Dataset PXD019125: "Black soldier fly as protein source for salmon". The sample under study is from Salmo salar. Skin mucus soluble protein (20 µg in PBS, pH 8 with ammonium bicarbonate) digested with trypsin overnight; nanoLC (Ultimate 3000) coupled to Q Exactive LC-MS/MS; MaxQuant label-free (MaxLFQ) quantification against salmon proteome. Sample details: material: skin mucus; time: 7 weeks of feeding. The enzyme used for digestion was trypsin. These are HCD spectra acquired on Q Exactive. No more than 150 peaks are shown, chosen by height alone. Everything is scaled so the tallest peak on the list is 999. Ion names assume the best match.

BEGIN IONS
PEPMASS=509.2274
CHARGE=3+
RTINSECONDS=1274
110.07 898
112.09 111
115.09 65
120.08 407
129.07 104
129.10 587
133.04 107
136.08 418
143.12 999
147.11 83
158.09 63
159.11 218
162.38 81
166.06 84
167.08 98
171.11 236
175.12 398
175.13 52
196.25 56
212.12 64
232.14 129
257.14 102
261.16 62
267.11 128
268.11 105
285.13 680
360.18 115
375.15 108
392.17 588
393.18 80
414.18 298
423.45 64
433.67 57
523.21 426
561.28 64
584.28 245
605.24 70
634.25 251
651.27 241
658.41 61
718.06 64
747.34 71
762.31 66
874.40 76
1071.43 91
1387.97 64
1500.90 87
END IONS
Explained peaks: y1 (175.12) | y2 (232.14) | y3 (392.17) | y4 (523.21) | y5 (651.27) | y8 (1071.43) | b2 (171.11) | b5 (584.28) | b6 (747.34) | y1-NH3 (158.09) | y3-NH3 (375.15) | y5-NH3 (634.25) | y6-NH3 (762.31) | a2 (143.12) | internal FH-CO (257.14) | internal HE (267.11) | internal FH (285.13) | internal FHE (414.18) | imm. H (110.07) | imm. R-NH3 (112.09) | imm. F (120.08) | imm. C(cam) (133.04) | imm. Y (136.08) | y3 isotope (393.18)
Putative peptide: AVFHEYQQMC(cam)GR
Assignment confidence: 99%
Modified residues: carbamidomethylation on C10 | Formula: C65H96N20O19S2 | Error: +0.1 ppm | Intensity explained: 75% | Bond coverage: 9 of 11